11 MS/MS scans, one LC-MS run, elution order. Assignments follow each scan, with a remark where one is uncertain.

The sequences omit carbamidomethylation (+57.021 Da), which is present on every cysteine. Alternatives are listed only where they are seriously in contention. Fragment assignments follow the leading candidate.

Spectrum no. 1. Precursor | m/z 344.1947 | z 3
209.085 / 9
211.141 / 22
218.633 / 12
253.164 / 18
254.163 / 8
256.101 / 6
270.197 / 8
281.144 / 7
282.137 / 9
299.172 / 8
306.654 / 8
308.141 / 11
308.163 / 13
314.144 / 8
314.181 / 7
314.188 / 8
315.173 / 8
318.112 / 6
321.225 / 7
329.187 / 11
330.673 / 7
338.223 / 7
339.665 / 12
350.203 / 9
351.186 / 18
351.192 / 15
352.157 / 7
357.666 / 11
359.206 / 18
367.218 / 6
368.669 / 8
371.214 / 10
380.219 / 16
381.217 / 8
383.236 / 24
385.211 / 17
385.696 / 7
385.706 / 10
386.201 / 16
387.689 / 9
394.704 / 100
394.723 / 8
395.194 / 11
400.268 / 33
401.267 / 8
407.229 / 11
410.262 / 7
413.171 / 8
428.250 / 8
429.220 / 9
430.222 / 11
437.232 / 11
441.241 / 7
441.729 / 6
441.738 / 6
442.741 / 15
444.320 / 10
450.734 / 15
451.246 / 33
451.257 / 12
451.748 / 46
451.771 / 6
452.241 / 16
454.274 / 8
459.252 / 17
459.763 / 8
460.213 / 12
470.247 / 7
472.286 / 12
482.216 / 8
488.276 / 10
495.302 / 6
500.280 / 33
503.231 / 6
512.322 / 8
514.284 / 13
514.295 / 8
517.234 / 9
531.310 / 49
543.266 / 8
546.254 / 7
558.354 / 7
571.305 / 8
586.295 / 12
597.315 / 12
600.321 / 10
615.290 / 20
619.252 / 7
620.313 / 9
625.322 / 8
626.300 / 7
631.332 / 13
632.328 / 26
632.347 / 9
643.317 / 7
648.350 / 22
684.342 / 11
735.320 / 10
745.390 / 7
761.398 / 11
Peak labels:
| m/z | ion |
|---|---|
| 400.27 | y3+ +RPK |
| 531.31 | y4+ +M |
| 632.35 | y5+ +T |
| 761.40 | y6+ +E |
| 459.25 | y7++ +R |
| 270.20 | b2+ +LR |
| 500.28 | b4+ +ET |
| 631.33 | b5+ +M |
| 442.74 | b7++ +RP |
| 383.24 | y3-NH3+ |
| 514.28 | y4-NH3+ |
| 308.16 | y5-NH3++ |
| 450.73 | y7-NH3++ |
| 253.16 | b2-NH3+ |
| 381.22 | b3-H2O+ |
| 385.21 | b6-H2O++ |
| 385.71 | b6-NH3++ |
| 472.29 | a4+ |
Peptide call: LRETMRPK
Est. probability: 65%
Observed mass: 1029.562 Da

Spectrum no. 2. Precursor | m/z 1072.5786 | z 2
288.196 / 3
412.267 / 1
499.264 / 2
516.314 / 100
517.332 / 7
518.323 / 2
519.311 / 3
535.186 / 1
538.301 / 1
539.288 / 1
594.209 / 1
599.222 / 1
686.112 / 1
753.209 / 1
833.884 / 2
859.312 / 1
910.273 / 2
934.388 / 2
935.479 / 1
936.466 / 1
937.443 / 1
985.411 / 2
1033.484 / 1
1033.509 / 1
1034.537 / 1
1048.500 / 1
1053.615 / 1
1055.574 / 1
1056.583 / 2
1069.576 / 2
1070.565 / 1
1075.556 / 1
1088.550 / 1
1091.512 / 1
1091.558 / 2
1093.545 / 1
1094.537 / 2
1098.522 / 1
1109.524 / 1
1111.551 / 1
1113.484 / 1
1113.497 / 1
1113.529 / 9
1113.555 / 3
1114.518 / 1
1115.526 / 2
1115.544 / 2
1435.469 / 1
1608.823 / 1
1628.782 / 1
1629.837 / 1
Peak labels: -
Peptide call: no reliable match
Observed mass: 2143.143 Da

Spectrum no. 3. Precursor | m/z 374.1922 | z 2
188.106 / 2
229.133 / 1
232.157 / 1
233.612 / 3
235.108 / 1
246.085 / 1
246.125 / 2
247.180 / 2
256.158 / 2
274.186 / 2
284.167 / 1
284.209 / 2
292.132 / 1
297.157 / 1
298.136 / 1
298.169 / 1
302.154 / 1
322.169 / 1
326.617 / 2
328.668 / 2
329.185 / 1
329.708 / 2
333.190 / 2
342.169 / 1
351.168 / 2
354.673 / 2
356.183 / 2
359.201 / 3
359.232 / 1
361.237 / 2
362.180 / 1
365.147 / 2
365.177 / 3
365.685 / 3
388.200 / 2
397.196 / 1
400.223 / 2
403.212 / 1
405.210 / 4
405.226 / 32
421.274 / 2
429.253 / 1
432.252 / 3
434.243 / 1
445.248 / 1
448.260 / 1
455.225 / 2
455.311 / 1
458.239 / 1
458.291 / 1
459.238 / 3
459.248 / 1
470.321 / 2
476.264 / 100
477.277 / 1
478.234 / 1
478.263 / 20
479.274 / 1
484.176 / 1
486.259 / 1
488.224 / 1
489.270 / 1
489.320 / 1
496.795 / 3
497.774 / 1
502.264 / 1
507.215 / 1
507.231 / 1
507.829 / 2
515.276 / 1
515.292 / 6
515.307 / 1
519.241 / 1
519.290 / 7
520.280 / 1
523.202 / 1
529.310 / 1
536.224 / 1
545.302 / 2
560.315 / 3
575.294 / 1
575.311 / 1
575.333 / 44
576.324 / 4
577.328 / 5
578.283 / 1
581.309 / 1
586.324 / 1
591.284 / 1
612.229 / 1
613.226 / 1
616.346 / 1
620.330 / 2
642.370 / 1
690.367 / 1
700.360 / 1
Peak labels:
| m/z | ion |
|---|---|
| 274.19 | y2+ +VR |
| 405.23 | y3+ +M |
| 476.26 | y4+ +A |
| 575.33 | y5+ +V |
| 690.37 | y6+ +D |
| 388.20 | y3-NH3+ |
| 459.24 | y4-NH3+ |
| 365.69 | parent-NH3++ |
| 302.15 | int. VAM |
Peptide call: GDVAMVR
Est. probability: 85%
PTMs: none | Elemental formula: C30H54N10O10S | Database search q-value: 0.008 | Observed mass: 746.370 Da

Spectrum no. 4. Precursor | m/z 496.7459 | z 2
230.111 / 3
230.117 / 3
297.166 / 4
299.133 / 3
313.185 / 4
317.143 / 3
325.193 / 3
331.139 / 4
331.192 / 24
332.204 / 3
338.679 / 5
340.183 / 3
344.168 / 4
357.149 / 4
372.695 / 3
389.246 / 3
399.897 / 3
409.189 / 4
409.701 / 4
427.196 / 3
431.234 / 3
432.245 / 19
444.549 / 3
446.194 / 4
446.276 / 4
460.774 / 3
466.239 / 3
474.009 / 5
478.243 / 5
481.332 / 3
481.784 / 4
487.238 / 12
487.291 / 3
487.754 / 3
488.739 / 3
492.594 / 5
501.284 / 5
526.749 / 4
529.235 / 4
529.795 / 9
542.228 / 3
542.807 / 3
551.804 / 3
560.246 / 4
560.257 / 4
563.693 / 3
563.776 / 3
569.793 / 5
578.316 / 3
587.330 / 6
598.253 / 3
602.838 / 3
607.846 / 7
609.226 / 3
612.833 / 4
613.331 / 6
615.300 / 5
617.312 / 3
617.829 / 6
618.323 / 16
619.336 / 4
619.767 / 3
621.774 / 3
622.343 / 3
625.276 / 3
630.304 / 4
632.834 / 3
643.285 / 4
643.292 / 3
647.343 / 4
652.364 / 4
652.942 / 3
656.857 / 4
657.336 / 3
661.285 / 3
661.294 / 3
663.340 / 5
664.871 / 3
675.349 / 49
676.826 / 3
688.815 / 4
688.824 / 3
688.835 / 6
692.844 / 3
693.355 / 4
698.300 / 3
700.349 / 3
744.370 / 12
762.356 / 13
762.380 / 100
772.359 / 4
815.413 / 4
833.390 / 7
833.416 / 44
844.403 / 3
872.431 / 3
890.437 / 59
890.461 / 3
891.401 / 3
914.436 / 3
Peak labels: -
Peptide call: unknown
Observed mass: 991.477 Da
Some peaks fit a peptide that may have been co-isolated: TGASGWTPSK (2+), giving b4+ 317.14, y4+ 432.25, b6+ 560.25, y5+ 618.32, b7+ 661.29, y6+ 675.35, y7+ 762.38, y8+ 833.42, y9+ 890.44

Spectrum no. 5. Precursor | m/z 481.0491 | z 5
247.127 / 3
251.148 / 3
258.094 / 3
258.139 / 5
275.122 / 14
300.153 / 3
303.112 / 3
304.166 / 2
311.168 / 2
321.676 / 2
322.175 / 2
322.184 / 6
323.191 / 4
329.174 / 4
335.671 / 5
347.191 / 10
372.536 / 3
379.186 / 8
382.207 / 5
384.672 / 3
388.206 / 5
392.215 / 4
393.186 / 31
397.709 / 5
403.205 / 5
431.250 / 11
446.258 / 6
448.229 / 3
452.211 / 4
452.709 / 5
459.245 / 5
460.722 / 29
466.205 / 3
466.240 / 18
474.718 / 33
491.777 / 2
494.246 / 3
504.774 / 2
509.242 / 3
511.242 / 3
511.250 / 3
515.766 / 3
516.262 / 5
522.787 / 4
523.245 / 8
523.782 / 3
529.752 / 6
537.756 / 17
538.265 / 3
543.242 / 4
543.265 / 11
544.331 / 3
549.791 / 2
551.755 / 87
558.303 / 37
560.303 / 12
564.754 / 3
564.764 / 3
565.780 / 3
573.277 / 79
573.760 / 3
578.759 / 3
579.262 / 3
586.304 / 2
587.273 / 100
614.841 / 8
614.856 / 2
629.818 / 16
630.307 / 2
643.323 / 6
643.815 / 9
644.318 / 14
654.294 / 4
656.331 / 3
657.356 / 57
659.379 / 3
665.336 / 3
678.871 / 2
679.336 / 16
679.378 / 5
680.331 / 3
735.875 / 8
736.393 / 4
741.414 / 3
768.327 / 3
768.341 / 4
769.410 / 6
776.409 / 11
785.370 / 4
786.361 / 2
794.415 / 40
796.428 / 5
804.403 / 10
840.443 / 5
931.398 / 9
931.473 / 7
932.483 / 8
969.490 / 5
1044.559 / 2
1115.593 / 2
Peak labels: -
Peptide call: unidentified
Observed mass: 2400.209 Da

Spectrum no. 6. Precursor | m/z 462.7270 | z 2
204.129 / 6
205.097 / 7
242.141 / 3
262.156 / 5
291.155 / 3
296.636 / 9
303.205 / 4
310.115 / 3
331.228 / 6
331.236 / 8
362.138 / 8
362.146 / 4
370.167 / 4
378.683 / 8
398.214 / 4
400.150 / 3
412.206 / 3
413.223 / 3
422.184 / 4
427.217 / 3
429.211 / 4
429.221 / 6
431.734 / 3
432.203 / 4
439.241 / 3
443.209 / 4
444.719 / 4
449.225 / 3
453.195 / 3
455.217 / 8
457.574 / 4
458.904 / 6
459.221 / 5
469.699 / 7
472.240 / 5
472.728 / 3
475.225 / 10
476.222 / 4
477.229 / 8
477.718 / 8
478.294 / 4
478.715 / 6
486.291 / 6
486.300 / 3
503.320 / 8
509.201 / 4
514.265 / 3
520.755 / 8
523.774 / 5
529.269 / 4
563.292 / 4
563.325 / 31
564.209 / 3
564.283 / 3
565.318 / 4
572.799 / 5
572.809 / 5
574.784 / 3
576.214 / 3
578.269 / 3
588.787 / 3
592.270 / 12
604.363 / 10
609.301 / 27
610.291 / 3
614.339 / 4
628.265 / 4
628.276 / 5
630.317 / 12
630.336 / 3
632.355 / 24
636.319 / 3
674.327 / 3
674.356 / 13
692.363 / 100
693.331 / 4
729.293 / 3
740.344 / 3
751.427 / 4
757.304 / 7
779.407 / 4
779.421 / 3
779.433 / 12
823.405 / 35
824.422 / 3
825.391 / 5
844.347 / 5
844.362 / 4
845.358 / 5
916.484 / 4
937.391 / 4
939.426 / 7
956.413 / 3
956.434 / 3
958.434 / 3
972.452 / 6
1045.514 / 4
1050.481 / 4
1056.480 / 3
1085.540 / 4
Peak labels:
| m/z | ion |
|---|---|
| 331.24 | y3+ +LAK |
| 563.33 | y5+ +TM |
| 692.36 | y6+ +E |
| 823.41 | y7+ +M |
| 412.21 | y7++ |
| 362.14 | b3+ +TME |
| 674.36 | y6-H2O+ |
| 576.21 | b5-H2O+ |
| 475.23 | int. ETML |
Peptide call: TMETMLAK
Est. probability: 45%
Observed mass: 923.439 Da
Apparently also in the isolation window: KDVEHFESIVGK (3+), giving y3+ 303.21, b4+ 472.24, y5+ 503.32, b5+ 609.30, y7+ 779.43, y8+ 916.48

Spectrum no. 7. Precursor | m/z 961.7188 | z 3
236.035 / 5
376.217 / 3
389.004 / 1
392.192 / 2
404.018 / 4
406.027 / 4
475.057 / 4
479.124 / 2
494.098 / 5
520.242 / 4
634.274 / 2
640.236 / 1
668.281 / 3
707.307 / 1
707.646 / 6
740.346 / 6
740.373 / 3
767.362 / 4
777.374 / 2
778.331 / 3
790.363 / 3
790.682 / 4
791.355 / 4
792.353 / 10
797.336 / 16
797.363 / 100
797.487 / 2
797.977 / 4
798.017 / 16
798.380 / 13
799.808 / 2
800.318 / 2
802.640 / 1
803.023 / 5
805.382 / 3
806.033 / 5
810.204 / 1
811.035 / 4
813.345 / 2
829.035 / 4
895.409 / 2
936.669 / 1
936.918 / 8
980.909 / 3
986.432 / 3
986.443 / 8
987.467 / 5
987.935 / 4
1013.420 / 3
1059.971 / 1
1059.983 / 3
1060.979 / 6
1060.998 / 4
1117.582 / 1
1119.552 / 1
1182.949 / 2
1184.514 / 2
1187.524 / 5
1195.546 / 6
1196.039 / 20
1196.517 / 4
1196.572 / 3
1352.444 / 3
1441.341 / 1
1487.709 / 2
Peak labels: -
Peptide call: unassigned
Observed mass: 2882.135 Da

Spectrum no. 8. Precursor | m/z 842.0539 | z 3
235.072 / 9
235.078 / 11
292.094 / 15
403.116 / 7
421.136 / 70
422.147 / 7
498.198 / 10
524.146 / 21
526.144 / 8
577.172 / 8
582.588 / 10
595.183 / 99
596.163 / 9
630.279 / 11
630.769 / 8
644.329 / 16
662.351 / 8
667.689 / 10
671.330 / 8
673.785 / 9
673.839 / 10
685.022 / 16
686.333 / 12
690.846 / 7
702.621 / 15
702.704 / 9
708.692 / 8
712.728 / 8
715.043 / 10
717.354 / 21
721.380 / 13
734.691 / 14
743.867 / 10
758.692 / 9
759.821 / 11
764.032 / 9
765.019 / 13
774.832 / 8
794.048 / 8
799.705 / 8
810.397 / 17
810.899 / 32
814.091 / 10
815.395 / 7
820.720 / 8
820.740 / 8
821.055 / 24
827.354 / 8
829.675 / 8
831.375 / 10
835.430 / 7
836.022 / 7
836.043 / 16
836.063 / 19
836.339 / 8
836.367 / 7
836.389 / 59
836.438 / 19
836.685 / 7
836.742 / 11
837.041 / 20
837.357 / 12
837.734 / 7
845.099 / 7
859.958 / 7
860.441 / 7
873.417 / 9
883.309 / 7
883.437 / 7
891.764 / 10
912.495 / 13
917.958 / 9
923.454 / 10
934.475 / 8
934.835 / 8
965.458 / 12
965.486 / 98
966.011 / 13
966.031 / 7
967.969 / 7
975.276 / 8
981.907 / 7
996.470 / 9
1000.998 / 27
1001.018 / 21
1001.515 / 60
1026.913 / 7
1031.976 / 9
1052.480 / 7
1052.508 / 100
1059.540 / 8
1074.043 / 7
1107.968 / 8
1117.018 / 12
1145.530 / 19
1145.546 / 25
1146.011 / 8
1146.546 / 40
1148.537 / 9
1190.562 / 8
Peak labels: -
Peptide call: unidentified
Observed mass: 2523.140 Da

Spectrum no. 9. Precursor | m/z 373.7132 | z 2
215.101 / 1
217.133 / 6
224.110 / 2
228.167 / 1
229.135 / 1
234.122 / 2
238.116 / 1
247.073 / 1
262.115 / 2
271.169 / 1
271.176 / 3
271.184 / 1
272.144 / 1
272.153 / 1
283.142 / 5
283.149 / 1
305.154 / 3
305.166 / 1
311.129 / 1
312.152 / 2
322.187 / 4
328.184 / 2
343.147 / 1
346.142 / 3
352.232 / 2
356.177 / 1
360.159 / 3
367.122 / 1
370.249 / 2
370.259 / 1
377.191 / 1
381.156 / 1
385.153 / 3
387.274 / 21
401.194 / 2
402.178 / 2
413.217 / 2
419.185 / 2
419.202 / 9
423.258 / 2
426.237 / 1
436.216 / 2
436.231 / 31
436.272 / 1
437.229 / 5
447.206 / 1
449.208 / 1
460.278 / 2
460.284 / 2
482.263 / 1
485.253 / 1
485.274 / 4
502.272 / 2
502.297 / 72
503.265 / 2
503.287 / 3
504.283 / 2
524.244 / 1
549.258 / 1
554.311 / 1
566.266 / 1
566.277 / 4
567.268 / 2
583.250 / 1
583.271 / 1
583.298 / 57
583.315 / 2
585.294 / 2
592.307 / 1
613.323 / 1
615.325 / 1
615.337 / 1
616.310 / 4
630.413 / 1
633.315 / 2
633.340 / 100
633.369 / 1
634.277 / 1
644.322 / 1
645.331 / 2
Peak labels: -
Peptide call: no peptide assigned
Observed mass: 745.412 Da

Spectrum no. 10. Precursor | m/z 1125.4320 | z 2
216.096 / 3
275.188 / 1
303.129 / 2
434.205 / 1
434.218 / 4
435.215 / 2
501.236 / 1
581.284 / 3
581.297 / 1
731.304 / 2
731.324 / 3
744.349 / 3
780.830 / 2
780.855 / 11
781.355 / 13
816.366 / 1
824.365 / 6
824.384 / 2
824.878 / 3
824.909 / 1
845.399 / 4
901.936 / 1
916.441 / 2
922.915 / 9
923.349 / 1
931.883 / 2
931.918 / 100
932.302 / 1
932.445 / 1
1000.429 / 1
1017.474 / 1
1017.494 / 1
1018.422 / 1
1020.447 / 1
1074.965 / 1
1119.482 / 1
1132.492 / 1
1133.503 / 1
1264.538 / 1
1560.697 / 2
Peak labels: -
Peptide call: not identified
Observed mass: 2248.849 Da

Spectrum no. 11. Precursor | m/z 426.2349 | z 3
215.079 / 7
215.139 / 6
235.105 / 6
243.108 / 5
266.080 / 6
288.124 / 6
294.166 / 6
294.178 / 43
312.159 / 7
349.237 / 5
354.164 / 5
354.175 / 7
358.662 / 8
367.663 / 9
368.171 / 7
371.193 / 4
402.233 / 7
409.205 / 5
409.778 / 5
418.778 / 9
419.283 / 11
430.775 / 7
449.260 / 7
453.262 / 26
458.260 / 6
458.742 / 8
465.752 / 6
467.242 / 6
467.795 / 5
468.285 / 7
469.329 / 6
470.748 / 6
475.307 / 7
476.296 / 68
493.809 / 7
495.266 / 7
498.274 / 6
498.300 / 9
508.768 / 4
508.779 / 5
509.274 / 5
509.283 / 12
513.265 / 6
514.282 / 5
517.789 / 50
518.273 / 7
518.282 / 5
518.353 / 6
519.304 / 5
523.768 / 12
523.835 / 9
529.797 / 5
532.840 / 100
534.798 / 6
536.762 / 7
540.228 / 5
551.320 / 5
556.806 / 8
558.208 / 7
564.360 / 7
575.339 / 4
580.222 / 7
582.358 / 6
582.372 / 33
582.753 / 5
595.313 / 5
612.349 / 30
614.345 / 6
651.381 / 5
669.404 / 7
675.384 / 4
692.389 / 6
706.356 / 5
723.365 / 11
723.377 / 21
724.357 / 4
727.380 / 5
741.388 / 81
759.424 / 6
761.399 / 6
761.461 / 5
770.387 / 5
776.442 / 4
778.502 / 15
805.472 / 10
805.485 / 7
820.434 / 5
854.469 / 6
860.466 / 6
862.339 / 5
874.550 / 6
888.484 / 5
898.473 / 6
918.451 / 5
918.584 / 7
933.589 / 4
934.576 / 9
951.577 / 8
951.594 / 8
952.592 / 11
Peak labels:
| m/z | ion |
|---|---|
| 294.18 | y2+ +FK |
| 409.21 | y3+ +D |
| 453.26 | y7++ |
| 517.79 | y8++ +E |
| 888.48 | y7-NH3+ |
| 508.78 | y8-H2O++ |
| 509.27 | y8-NH3++ |
| 354.16 | b3-H2O+ |
| 215.14 | a2+ |
Peptide call: EIENIRLDFK
Est. probability: 50%
Observed mass: 1275.683 Da

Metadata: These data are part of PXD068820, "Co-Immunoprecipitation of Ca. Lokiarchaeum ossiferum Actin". The sample analysed here came from Candidatus Lokiarchaeum ossiferum. The proteins had been digested by trypsin. Tandem mass spectra were obtained on timsTOF HT.